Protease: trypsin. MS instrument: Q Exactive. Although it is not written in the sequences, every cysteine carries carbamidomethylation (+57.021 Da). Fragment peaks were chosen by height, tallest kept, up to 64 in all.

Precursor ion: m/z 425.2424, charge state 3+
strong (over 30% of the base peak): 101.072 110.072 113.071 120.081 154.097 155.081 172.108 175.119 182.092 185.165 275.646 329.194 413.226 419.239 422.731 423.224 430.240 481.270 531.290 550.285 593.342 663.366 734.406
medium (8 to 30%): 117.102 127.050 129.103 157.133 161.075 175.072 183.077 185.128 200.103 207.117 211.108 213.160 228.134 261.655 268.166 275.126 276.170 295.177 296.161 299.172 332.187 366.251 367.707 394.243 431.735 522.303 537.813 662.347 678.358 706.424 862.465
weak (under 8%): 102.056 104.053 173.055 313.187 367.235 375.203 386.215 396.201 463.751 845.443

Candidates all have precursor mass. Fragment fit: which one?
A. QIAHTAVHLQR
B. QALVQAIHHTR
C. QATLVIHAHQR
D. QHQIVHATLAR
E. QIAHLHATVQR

Answer: B (QALVQAIHHTR). How many b and y ions does each candidate match? 3 for A, 16 for B, 3 for C, 1 for D and 4 for E.

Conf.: 0.99
Peak annotations:
- y(1), 175.119
- y(2), 276.170
- y(3), 413.226
- y(3)²⁺, 207.117
- y(4), 550.285
- y(4)²⁺, 275.646
- y(5), 663.366
- y(5)²⁺, 332.187
- y(6), 734.406
- y(6)²⁺, 367.707
- y(7), 862.465
- y(7)²⁺, 431.735
- y(8)²⁺, 481.270
- y(9)²⁺, 537.813
- b(2), 200.103
- b(3), 313.187
- y(3)-NH3, 396.201
- y(7)-NH3, 845.443
- y(7)-NH3²⁺, 423.224
- b(2)-H2O, 182.092
- b(2)-NH3, 183.077
- b(3)-H2O, 295.177
- b(3)-NH3, 296.161
- b(4)-H2O, 394.243
- b(5)-H2O, 522.303
- b(6)-H2O, 593.342
- b(7)-H2O, 706.424
- a(1), 101.072
- a(2), 172.108
- precursor-H2O³⁺, 419.239
- int. AL-CO, 157.133
- int. AL, 185.128
- int. LV-CO, 185.165
- int. LV, 213.160
- int. VQ, 228.134
- int. HH, 275.126
- int. VQA, 299.172
- imm. H, 110.072
Apparently also in the isolation window: GDFTTPGR (2+, m/z 425.71): b(2) 173.055, y(3) 329.194, y(4) 430.240, y(5) 531.290, y(6) 678.358